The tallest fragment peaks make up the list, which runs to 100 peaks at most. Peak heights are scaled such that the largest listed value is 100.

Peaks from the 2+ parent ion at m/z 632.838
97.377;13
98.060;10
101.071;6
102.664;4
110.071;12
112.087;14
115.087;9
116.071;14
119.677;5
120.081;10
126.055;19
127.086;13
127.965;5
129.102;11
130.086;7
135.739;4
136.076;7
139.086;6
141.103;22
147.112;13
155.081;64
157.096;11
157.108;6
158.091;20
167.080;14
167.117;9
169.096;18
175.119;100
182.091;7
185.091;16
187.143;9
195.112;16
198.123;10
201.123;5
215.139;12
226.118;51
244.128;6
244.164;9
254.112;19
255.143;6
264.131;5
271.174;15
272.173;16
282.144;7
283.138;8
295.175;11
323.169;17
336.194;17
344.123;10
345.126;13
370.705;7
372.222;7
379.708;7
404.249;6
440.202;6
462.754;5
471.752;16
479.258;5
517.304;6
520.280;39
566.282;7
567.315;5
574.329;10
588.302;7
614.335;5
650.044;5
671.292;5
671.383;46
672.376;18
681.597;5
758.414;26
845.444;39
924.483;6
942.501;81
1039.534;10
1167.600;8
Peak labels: 175.119 y1 +R | 517.304 y5 | 574.329 y6 +G | 671.383 y7 +P | 336.194 y7²⁺ | 758.414 y8 +S | 379.708 y8²⁺ | 845.444 y9 +S | 942.501 y10 +P | 471.752 y10²⁺ | 1039.534 y11 +P | 520.280 y11²⁺ | 1167.600 y13 +GA | 155.081 b2 +PG | 226.118 b3 +A | 323.169 b4 +P | 157.108 y1-H2O | 158.091 y1-NH3 | 372.222 y3-NH3 | 370.705 y8-H2O²⁺ | 924.483 y10-H2O | 462.754 y10-H2O²⁺ | 127.086 a2 | 198.123 a3 | 295.175 a4 | 141.103 internal-AP-CO | 157.096 internal-PS-CO | 167.080 internal-PS-H2O | 167.117 internal-PP-CO | 169.096 internal-AP | 185.091 internal-PS | 187.143 internal-LT-CO | 195.112 internal-PP | 215.139 internal-LT | 264.131 internal-PPS-H2O | 282.144 internal-PPS | 283.138 internal-PGGA | 112.087 Imm-R-NH3
Peptide call: PGAPPSSPGGALTR
Reliability: secure
Could also be: none close
PTMs: none; Elemental formula: C54H89N17O18; Share of listed intensity explained: 70%; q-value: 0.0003; Cleavage: one end was not made by the enzyme; Stretches of unproven order: G10-T13

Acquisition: organism=Chlamydomonas reinhardtii. Conditions of this sample: strain: M32; genotype: wild type; material: isolated cilia. Proteolysis: trypsin. Measured on Q Exactive HF (HCD).